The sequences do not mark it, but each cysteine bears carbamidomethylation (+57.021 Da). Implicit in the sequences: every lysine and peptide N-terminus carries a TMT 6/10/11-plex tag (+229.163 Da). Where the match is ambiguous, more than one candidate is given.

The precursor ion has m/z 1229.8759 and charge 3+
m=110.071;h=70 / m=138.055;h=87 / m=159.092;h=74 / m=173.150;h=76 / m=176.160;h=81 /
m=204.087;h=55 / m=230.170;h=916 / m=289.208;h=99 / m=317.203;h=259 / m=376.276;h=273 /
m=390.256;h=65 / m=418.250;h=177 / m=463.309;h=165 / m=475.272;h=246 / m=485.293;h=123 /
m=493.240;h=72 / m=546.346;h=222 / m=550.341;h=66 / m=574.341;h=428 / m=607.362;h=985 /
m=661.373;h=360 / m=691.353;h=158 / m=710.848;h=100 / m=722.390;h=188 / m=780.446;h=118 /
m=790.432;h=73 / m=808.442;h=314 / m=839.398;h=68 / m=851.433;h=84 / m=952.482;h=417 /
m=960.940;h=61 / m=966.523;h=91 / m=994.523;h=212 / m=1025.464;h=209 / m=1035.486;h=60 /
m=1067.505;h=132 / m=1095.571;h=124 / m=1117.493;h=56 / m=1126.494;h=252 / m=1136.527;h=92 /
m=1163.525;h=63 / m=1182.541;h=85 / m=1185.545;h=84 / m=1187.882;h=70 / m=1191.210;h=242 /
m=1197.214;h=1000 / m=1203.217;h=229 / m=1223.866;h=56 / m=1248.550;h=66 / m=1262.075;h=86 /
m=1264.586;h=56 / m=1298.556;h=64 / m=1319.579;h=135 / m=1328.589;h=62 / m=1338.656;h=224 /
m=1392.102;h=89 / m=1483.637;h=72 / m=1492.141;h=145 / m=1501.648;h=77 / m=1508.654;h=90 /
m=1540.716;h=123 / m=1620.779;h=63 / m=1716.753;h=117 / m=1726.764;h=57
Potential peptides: {"STGVSFWTQDSDENEQERQS(ph)DTEDGSSK": "99%"}
Calculated monoisotopic mass: 3686.5899 Da
Explained intensity: 81%
Bond coverage: 19 of 27
Source protein: Protein phosphatase 1 regulatory subunit 12A (Ppp1r12a, Q10728)
Position in protein: 854-881
Organism: Rattus norvegicus
Observed mass: 3686.606 Da
Annotation: 159.092 [imm. W]; 230.170 [whole tag]; 289.208 [a1]; 317.203 [b1]; 376.276 [y1]; 390.256 [a2]; 418.250 [b2]; 463.309 [y2]; 475.272 [b3]; 546.346 [a4]; 550.341 [y3]; 574.341 [b4]; 607.362 [y4]; 661.373 [b5]; 710.848 [y11-H3PO4++]; 722.390 [y5]; 780.446 [a6]; 790.432 [b6-H2O]; 808.442 [b6]; 839.398 [y13-H3PO4++]; 851.433 [y6]; 952.482 [y7]; 960.940 [y15-H3PO4++]; 966.523 [a7]; 994.523 [b7]; 1025.464 [y16-H3PO4++]; 1067.505 [y8]; 1095.571 [b8]; 1126.494 [y18-H3PO4++]; 1136.527 [y9-H3PO4]; 1163.525 [b18++]; 1197.214 [precursor-H3PO4+++]; 1223.866 [precursor-H2O+++]; 1262.075 [b20-H3PO4++]; 1264.586 [y10-H3PO4]; 1298.556 [y21-H3PO4++]; 1319.579 [b21-H3PO4++]; 1338.656 [b10]; 1492.141 [b24-H3PO4++]; 1501.648 [y11-NH3]; 1508.654 [y24-H3PO4++]; 1540.716 [b12]

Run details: The sample was prepared from Rattus norvegicus. Peptides were generated by digestion with trypsin. Instrument: LTQ Orbitrap Elite.